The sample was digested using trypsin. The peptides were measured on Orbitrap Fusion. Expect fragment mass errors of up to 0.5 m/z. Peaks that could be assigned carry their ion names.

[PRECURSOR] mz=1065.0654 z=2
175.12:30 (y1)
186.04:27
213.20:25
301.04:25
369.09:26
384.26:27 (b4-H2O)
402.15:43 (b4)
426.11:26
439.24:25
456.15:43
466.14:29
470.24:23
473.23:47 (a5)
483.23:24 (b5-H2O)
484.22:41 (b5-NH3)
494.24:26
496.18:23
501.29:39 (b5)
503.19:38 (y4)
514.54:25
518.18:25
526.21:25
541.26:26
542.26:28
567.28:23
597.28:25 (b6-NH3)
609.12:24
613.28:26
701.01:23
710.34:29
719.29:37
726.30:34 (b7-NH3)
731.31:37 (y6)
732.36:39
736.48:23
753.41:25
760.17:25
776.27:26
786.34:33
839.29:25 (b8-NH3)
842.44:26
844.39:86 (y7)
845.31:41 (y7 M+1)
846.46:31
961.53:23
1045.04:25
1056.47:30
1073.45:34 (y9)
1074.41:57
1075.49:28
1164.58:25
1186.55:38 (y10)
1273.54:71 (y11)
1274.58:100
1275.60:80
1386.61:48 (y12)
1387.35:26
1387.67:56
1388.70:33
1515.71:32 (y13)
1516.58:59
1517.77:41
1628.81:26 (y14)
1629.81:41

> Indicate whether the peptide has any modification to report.
Nope.

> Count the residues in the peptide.
The peptide is 19 residues long.

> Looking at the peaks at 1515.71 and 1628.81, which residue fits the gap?
The gap amounts to 113.10; the matching residue is leucine or isoleucine (L/I) at residue mass 113.08.

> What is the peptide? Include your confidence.
1. LSSNVIELSLNDLNNQTVR: 0.99

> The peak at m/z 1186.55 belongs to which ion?
Identity of m/z 1186.55: y10 - the last 10 residues (LNDLNNQTVR), charge 1+.